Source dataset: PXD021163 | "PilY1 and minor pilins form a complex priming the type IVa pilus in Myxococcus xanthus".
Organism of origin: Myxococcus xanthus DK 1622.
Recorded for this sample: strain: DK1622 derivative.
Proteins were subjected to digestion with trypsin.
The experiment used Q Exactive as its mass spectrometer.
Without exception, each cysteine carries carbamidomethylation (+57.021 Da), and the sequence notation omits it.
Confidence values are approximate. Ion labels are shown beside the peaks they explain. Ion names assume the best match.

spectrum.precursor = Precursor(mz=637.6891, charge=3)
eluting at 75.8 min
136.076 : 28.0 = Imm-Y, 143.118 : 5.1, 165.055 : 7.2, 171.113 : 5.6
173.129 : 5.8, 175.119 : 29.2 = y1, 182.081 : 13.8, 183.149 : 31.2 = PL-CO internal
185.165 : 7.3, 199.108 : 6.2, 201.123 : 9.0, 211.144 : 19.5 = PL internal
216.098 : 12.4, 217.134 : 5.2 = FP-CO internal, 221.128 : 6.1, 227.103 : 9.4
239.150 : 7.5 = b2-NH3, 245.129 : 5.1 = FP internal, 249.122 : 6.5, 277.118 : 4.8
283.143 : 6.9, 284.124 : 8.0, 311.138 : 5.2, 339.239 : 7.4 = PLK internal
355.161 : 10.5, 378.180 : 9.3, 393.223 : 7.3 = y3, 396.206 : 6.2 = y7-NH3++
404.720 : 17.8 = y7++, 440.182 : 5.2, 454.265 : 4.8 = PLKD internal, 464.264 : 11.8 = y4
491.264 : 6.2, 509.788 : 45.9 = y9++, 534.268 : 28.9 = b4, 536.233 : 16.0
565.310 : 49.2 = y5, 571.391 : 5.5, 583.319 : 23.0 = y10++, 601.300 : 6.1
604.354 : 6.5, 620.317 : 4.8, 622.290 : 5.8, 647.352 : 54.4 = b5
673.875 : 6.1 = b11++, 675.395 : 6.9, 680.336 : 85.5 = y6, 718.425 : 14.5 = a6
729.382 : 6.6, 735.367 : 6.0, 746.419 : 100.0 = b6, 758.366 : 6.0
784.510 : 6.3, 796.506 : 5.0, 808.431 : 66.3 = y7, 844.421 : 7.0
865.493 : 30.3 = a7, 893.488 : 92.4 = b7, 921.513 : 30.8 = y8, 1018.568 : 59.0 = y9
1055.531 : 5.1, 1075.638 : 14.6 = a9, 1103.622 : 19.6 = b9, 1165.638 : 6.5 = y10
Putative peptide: VRYDLVFPLKDTAFAR
P(correct): 99%
PTMs: none; Elemental formula: C90H139N23O23; Theoretical neutral mass: 1910.0414 Da; Mass error: +2.1 ppm; Bond coverage: 11 of 15; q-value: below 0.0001; Measured neutral mass: 1910.045 Da